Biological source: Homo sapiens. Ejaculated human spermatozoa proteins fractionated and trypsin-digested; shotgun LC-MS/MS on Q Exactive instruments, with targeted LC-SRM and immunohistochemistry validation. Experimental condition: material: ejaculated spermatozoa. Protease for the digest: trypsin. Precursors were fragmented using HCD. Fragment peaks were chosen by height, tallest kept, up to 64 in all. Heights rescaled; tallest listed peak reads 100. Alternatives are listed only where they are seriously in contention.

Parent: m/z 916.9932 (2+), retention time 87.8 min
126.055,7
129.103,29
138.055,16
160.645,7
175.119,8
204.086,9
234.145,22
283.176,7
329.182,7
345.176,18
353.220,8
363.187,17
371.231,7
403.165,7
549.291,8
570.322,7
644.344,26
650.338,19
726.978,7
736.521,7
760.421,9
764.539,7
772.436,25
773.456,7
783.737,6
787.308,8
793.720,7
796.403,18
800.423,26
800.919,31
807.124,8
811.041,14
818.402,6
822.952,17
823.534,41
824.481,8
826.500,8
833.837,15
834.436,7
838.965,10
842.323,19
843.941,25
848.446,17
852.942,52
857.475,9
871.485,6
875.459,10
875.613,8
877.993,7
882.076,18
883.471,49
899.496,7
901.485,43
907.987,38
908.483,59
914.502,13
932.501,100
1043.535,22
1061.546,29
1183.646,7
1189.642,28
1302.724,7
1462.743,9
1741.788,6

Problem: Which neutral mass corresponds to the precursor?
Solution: 1831.972 Da, which is the difference m/z − 1.00728 multiplied by 2.

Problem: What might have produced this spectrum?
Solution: KLEC(+57.02)LKEPGKTSVESK, probability 0.99

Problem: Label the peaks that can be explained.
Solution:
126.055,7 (?)
129.103,29 (y1-H2O)
138.055,16 (?)
160.645,7 (?)
175.119,8 (?)
204.086,9 (?)
234.145,22 (y2)
283.176,7 (int PGK)
329.182,7 (?)
345.176,18 (y3-H2O)
353.220,8 (b3-H2O)
363.187,17 (y3)
371.231,7 (b3)
403.165,7 (int LEC(+57.02))
549.291,8 (y5)
570.322,7 (int PGKTSV)
644.344,26 (b5)
650.338,19 (y6)
726.978,7 (?)
736.521,7 (?)
760.421,9 (y7-H2O)
764.539,7 (?)
772.436,25 (b6)
773.456,7 (?)
783.737,6 (?)
787.308,8 (?)
793.720,7 (?)
796.403,18 (y14++)
800.423,26 (b14++)
800.919,31 (b14++ isotope)
807.124,8 (?)
811.041,14 (?)
818.402,6 (?)
822.952,17 (?)
823.534,41 (?)
824.481,8 (?)
826.500,8 (?)
833.837,15 (?)
834.436,7 (?)
838.965,10 (?)
842.323,19 (?)
843.941,25 (b15++)
848.446,17 (?)
852.942,52 (y15++)
857.475,9 (?)
871.485,6 (?)
875.459,10 (?)
875.613,8 (?)
877.993,7 (?)
882.076,18 (?)
883.471,49 (b7-H2O)
899.496,7 (?)
901.485,43 (b7)
907.987,38 (prec-H2O++)
908.483,59 (prec-NH3++)
914.502,13 (y9-H2O)
932.501,100 (y9)
1043.535,22 (y10-H2O)
1061.546,29 (y10)
1183.646,7 (b10)
1189.642,28 (y11)
1302.724,7 (y12)
1462.743,9 (y13)
1741.788,6 (?)

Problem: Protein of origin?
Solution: Calcium-binding tyrosine phosphorylation-regulated protein (CABYR, O75952), residues 79 to 94.

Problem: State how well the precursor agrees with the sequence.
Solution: Error in ppm: +0.3 (calculated m/z 916.9930).